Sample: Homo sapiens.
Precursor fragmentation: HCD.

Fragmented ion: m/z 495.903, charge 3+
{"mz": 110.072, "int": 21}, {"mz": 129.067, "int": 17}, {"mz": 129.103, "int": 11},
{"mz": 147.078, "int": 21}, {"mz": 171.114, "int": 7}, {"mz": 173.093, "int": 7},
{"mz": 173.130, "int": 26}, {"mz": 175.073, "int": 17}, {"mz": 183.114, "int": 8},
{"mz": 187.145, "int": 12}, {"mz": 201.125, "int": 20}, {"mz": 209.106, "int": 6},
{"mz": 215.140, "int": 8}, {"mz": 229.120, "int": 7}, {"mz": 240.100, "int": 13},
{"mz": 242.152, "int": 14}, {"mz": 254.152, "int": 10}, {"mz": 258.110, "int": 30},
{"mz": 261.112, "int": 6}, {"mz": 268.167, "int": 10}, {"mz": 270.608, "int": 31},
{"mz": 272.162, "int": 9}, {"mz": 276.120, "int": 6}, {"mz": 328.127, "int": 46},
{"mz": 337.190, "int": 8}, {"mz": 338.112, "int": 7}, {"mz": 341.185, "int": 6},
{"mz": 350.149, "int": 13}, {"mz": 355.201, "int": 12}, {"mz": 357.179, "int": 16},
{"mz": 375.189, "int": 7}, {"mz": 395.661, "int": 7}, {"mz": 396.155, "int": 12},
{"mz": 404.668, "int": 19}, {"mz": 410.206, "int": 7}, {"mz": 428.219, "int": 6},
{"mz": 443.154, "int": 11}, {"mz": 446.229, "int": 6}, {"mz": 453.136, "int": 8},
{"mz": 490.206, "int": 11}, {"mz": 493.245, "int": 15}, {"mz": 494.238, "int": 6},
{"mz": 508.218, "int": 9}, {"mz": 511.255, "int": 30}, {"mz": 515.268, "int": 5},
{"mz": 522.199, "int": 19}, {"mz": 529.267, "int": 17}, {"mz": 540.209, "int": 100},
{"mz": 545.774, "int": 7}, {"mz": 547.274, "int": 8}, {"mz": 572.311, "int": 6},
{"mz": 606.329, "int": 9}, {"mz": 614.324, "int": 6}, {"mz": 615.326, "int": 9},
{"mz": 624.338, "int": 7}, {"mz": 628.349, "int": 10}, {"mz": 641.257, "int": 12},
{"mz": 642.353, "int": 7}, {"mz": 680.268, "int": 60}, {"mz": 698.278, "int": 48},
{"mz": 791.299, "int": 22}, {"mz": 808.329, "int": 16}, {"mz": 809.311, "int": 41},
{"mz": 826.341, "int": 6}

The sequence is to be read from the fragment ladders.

Precursor record: m/z 495.903 | charge 3+ | neutral mass 1484.687 Da.

y series, C-terminal end first, starting from the mass of water plus a proton (19.018):
y? 328.127: +309.109 = a stretch of undetermined residues
y? 443.154: +115.027 = D
y? 540.209: +97.055 = P
y? 641.257: +101.048 = T
y? 698.278: +57.021 = G
y? 826.341: +128.063 = Q
The last y ion falls 659.35 short of MH+, which corresponds to a stretch of undetermined residues

b ions: N-terminus first, starting mass one proton (1.007):
b2 175.073: +174.066 = a mass that would fit S + S
b3 276.120: +101.047 = T
b4 375.189: +99.069 = V
b5 446.229: +71.040 = A
b6 547.274: +101.045 = T

Given the precursor mass, the b ion at 547.274 and the y ion at 826.341 break bonds that are 113.09 apart: L/I

The steps fix {174.066}TVATLQGTPD{309.109}, where a mass stands for residues that they leave open. Any L could be I.

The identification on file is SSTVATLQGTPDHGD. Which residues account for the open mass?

174.066: SS, 174.064 by calculation
309.109: HGD, 309.107 by calculation
Its calculated mass is 1484.674 Da, and the precursor gives 1484.687.

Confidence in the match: near certain
Ions assigned:
m/z 110.07: imm H
m/z 147.08: a2
m/z 171.11: internal-VA
m/z 173.09: internal-AT
m/z 173.13: internal-TV-CO
m/z 175.07: b2
m/z 183.11: internal-TV-H2O
m/z 187.15: internal-TL-CO
m/z 201.13: internal-TV
m/z 215.14: internal-TL
m/z 242.15: internal-LQ
m/z 254.15: internal-TVA-H2O
m/z 258.11: b3-H2O
m/z 270.61: y5(2+)
m/z 272.16: internal-TVA
m/z 276.12: b3
m/z 328.13: y3
m/z 350.15: internal-PDH
m/z 357.18: b4-H2O
m/z 375.19: b4
m/z 404.67: y8-H2O(2+)
m/z 428.22: b5-H2O
m/z 443.15: y4
m/z 446.23: b5
m/z 522.20: y5-H2O
m/z 529.27: b6-H2O
m/z 540.21: y5
m/z 547.27: b6
m/z 641.26: y6
m/z 642.35: b7-H2O
m/z 680.27: y7-H2O
m/z 698.28: y7
m/z 808.33: y8-H2O
m/z 809.31: y8-NH3
m/z 826.34: y8